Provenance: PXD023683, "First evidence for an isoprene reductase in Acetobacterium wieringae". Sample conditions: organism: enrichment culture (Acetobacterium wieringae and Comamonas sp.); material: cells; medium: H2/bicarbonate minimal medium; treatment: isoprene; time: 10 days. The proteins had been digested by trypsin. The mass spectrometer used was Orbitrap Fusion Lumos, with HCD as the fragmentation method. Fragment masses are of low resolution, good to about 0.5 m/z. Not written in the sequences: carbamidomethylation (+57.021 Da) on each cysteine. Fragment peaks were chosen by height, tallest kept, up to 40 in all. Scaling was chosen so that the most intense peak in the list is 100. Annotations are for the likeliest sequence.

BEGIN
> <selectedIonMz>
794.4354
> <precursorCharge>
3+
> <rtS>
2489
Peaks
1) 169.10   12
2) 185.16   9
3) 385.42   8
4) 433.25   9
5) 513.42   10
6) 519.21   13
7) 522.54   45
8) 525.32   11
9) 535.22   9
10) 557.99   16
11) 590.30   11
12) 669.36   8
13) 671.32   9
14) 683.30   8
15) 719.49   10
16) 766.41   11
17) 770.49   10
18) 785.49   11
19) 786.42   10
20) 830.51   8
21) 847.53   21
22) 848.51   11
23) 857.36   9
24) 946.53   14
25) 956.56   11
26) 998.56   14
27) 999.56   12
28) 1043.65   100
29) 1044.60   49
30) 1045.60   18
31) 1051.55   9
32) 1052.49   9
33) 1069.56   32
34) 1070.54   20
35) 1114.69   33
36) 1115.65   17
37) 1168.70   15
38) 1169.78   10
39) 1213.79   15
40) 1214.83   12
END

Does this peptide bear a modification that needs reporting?
No modifications to list.

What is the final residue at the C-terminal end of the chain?
Lysine, i.e. K.

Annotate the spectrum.
185.16 -> a2+ | 385.42 -> b4+ | 522.54 -> y10++ | 557.99 -> y11++ | 590.30 -> y6+ | 669.36 -> b7+ | 719.49 -> y7+ | 770.49 -> b8+ | 830.51 -> y8-NH3+ | 847.53 -> y8+ | 848.51 -> y8+ 13C | 857.36 -> y17++ | 946.53 -> y9+ | 998.56 -> b10+ | 1043.65 -> y10+ | 1044.60 -> y10+ 13C | 1051.55 -> b11-H2O+ | 1069.56 -> b11+ | 1070.54 -> b11+ 13C | 1114.69 -> y11+ | 1115.65 -> y11+ 13C | 1168.70 -> b12+ | 1169.78 -> b12+ 13C | 1213.79 -> y12+ | 1214.83 -> y12+ 13C

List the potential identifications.
* IVDGVNATLDAVVAPVQEASATLK | 99%

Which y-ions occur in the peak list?
y6, y7, y8, y9, y10, y11, y12 and y17.